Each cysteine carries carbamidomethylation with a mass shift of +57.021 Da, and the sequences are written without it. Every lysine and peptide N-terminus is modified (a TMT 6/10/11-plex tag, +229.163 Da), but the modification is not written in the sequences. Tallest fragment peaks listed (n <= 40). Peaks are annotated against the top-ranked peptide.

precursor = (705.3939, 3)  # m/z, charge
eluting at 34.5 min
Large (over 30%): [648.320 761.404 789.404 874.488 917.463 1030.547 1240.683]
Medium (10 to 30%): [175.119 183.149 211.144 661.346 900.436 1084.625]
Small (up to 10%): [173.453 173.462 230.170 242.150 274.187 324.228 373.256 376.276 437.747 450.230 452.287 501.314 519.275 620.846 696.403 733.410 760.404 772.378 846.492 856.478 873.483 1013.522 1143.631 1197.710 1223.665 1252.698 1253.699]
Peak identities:
ion	m/z
b5	874.488
b4	761.404
y7	917.463
b3	648.320
y8	1030.547
y6	789.404
y10	1240.683
y5	661.346
int LP-CO	183.149
int LP	211.144
b7	1084.625
y7-NH3	900.436
y1	175.119
y9	1143.631
y2	274.187
y10++	620.846
a4	733.410
a5	846.492
y4	501.314
y3	373.256
whole tag	230.170
b2	519.275
y6-NH3	772.378
b8	1197.710
int LLP	324.228
y8-NH3	1013.522
int PLLQ	452.287
b5-H2O	856.478
y10-NH3	1223.665
int LQ	242.150
Hits:
1. W(+31.99)AELLPLLQQCQVVR (strong, 90%)
Monoisotopic mass: 2113.1557 Da
Bonds covered: 13 of 14
From protein: Ribonuclease inhibitor (RNH1, P13489)
Location: 20-34
Protein's organism: Homo sapiens
Observed mass: 2113.160 Da

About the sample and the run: Derived from Homo sapiens. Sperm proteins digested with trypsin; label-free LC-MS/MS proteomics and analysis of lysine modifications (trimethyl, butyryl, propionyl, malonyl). Sample conditions: material: sperm from semen; clinical group: normal. Enzyme used for proteolysis: trypsin. The spectra come from Orbitrap Fusion, and fragmentation was by HCD.